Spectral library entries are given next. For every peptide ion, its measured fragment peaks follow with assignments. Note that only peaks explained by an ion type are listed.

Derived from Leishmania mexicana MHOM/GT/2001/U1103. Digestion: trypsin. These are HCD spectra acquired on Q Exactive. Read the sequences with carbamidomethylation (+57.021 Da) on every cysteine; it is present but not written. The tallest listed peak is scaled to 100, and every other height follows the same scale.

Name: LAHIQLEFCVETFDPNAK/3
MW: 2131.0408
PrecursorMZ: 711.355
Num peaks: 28
212.103 20 int. PN
213.086 6 int. DP
218.150 13 y2
242.149 5 int. IQ
243.133 5 int. LE
251.150 5 int. HI
283.140 18 int. PNA
304.176 4 b3-H2O
315.166 8 y3-NH3
322.187 40 b3
332.194 10 y3
398.166 4 int. DPNA
407.277 4 a4
412.219 15 y4-NH3
429.245 100 y4
435.271 16 b4
544.272 11 y5
563.330 25 b5
676.414 19 b6
691.341 11 y6
792.389 19 y7
805.456 35 b7
897.425 4 y15-NH3++
903.418 6 y8-H2O
921.429 13 y8
952.523 16 b8
1020.504 7 y9
1112.553 6 b9
Probability correct: 99%

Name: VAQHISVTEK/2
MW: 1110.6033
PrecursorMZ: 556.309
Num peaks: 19
223.156 34 int. HI-CO
251.150 47 int. HI
258.145 46 y2-H2O
276.154 27 y2
337.162 28 int. AQH
377.203 70 y3
407.229 31 y7++
408.235 38 a4
436.229 54 b4
450.244 15 int. AQHI
462.250 28 y8-H2O++
462.745 18 y8-NH3++
476.271 21 y4
549.314 28 b5
563.304 100 y5
618.334 16 b6-H2O
636.348 25 b6
676.387 92 y6
813.447 68 y7
Probability correct: 99%